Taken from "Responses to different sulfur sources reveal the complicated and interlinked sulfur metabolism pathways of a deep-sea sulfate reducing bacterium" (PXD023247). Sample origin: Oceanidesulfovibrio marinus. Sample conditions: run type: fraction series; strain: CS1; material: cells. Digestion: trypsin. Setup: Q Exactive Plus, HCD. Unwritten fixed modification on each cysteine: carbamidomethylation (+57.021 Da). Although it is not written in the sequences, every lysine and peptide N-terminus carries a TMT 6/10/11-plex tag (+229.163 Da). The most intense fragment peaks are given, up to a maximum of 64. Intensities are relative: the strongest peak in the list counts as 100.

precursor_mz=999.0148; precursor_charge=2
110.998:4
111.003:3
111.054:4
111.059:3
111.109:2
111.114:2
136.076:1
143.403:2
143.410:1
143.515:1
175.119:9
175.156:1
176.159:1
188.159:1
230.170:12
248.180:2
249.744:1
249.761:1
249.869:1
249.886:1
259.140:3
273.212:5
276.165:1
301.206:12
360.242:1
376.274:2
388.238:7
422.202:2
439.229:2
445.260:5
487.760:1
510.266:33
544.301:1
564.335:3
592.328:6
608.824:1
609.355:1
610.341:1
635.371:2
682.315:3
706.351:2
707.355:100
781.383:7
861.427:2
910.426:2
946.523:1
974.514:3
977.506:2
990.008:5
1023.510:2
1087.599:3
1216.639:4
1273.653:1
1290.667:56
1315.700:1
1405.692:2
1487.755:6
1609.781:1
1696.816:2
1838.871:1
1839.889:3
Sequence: ASGFDPGLLEVGDAYTR, 50% or ASGFDPGLIEVGDAYTR, 50%
Leucine and isoleucine cannot be told apart here.
Measured neutral mass: 1996.015 Da
Fragment annotation for the first candidate: y1 175.119, y2 276.165, y3 439.229, y4 510.266, y6 682.315, y7 781.383, y8 910.426, y9 1023.510, y12 1290.667, y13 1405.692, y15 1609.781, y16 1696.816, b1 301.206, b2 388.238, b3 445.260, b4 592.328, b5 707.355, b7 861.427, b8 974.514, b9 1087.599, b10 1216.639, b11 1315.700, b13 1487.755, y2-NH3 259.140, y3-NH3 422.202, a1 273.212, a2 360.242, a4 564.335, a8 946.523, precursor-H2O(2+) 990.008, int(PGLLEV) 609.355, imm(Y) 136.076, cleaved tag 230.170